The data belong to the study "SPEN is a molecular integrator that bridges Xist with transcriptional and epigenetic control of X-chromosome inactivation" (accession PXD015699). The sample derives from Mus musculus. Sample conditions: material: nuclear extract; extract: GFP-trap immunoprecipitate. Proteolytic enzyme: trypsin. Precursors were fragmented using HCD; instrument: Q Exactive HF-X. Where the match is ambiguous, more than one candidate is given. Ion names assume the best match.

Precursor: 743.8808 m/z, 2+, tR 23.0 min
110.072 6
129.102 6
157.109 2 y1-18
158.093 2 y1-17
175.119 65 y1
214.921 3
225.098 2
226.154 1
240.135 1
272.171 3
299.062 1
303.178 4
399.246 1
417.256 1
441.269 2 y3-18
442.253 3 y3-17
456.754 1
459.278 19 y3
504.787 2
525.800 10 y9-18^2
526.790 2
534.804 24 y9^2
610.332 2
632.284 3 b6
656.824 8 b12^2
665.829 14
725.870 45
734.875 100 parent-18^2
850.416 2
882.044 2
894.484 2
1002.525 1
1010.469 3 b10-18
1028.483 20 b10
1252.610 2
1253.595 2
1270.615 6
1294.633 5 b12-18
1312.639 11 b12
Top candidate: MTADGRLPADQRR
Assignment confidence: 0.90
Modifications: none | Formula: C59H103N23O20S | Monoisotopic mass: 1485.7470 Da | Precursor error: +0.0 ppm | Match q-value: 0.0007 | From protein: Mitochondrial 2-oxoglutarate/malate carrier protein (Slc25a11, Q9CR62) | Species: Mus musculus | Stretches of unproven order: M1-D4, G5-R6, L7-D10, Q11-R12